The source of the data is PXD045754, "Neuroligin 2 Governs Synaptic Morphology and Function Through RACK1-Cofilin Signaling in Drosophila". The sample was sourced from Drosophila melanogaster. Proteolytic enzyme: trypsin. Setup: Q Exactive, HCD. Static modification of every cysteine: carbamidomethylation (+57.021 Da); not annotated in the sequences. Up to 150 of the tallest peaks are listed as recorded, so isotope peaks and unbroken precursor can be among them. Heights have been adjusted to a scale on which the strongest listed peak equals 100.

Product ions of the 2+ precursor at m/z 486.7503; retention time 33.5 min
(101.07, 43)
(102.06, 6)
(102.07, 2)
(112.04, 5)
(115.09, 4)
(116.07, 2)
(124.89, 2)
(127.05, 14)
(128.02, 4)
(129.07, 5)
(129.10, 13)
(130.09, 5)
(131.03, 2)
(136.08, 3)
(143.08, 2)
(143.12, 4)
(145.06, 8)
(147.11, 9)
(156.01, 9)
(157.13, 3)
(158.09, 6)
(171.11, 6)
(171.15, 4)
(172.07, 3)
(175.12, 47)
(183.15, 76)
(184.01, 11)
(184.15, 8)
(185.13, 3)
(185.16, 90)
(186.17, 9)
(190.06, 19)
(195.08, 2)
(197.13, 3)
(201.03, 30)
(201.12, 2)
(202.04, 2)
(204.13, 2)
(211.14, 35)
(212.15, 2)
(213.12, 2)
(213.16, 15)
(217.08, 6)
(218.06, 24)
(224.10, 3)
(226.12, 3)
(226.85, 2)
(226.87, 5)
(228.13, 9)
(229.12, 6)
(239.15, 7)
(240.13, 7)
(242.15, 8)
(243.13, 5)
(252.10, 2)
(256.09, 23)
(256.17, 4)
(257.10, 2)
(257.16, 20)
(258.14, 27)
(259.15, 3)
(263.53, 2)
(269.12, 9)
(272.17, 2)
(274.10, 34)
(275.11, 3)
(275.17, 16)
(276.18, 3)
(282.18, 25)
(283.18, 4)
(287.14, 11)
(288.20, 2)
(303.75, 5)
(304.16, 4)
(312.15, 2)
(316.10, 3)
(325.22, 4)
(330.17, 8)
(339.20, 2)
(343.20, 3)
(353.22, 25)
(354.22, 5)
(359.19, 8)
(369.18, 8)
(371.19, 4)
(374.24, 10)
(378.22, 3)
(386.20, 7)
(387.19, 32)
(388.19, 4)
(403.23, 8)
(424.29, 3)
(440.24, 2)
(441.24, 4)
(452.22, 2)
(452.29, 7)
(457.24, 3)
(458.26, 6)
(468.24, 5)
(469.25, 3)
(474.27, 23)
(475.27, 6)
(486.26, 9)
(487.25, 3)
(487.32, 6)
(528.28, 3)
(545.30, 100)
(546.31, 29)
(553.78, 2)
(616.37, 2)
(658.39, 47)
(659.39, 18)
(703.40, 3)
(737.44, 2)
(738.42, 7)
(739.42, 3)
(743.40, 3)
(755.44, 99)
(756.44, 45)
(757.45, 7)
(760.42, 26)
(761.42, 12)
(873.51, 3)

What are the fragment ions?
- 545.30: y5
- 755.44: y7
- 175.12: y1
- 658.39: y6
- 756.44: y7 13C
- 546.31: y5 13C
- 353.22: internal PLAA
- 282.18: internal PLA
- 218.06: b2
- 474.27: y4
- 190.06: a2
- 659.39: y6 13C
- 287.14: y2-NH3
- 242.15: internal AAV
- 403.23: y3
- 452.29: internal PLAAV
- 757.45: y7 13C2
- 386.20: y3-NH3
- 738.42: y7-NH3
- 102.06: Imm-E
- 475.27: y4 13C
- 158.09: y1-NH3
- 354.22: internal PLAA 13C
- 304.16: y2
- 283.18: internal PLA 13C
- 256.17: internal LAA
- 371.19: internal AAVE
- 457.24: y4-NH3
- 528.28: y5-NH3
- 739.42: y7-NH3 13C
- 378.22: y7++
- 737.44: y7-H2O

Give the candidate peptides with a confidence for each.
GCPLAAVER
Certainty: 0.99

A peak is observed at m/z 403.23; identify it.
The m/z 403.23 peak is y3, meaning the last 3 residues (VER), charge 1+.

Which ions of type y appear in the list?
y1, y2, y3, y4, y5, y6 and y7.

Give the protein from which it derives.
Eukaryotic translation initiation factor 3 subunit C (eIF3c, A1ZAX1), residues 419 to 427.